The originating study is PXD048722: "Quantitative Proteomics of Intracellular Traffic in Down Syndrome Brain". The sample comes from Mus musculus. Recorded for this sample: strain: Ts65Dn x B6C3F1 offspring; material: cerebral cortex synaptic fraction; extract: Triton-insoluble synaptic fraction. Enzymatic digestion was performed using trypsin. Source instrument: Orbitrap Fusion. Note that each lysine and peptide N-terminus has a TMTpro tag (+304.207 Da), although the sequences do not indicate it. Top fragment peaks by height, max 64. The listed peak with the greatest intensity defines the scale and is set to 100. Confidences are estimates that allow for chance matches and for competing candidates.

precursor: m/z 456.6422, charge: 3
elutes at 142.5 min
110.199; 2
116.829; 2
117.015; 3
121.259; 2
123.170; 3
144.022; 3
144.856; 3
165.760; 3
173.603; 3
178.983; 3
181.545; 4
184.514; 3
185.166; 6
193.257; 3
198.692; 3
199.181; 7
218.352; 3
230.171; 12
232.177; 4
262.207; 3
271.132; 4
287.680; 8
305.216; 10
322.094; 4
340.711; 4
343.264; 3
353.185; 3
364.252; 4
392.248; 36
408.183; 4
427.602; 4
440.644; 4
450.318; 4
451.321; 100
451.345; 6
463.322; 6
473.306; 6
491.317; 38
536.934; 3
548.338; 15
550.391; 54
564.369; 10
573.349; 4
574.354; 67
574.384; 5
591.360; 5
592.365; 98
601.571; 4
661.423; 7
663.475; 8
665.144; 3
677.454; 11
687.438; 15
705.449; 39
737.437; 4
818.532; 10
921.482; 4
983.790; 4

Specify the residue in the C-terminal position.
K (lysine).

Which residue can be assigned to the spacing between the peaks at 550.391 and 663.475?
The gap is 113.084, which matches leucine or isoleucine (L/I), residue mass 113.084.

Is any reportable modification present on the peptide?
No modification to report.

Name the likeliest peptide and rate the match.
  SVTLLVK [95%]

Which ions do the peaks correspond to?
tag ion	305.22
a1	364.25
b1	392.25
y1	451.32
a2	463.32
b2-H2O	473.31
b2	491.32
y2	550.39
a3	564.37
b3-H2O	574.35
b3	592.37
y3	663.48
a4	677.45
b4-H2O	687.44
b4	705.45
b5	818.53